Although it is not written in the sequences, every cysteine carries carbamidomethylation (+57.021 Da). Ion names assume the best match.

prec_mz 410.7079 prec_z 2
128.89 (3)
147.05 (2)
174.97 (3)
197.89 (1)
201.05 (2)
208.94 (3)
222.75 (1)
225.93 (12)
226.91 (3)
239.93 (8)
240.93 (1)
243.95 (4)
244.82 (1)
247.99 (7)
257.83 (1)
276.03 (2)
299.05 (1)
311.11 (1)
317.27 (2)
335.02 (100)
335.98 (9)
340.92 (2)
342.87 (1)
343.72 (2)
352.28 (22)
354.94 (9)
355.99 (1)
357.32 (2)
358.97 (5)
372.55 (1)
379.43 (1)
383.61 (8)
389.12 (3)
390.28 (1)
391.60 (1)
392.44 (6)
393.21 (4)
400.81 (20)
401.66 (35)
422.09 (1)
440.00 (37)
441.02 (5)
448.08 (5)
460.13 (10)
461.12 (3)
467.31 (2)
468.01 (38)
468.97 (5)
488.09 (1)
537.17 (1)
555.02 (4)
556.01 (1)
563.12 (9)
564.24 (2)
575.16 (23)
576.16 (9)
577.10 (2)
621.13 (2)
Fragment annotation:
247.99: y2
335.02: y3
448.08: y4
563.12: y5
128.89: y1-H2O
239.93: b2-H2O
354.94: b3-H2O
468.01: b4-H2O
555.02: b5-H2O
401.66: precursor-H2O^2
564.24: y5 13C
Peptide matches: {"EQDISTK": "98%"}
Modified residues: none
Precursor mass error: +4.7 ppm
Cleavages seen: 4 of 6
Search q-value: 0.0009
Order not fixed by the main ion series: E1-Q2, T6-K7

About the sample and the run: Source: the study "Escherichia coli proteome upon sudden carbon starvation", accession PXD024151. The material is from Escherichia coli. The sample: material: cells. Protease for the digest: trypsin. Measured on LTQ Orbitrap Elite (CID). Fragments were measured at unit resolution, so match them within 0.5 m/z.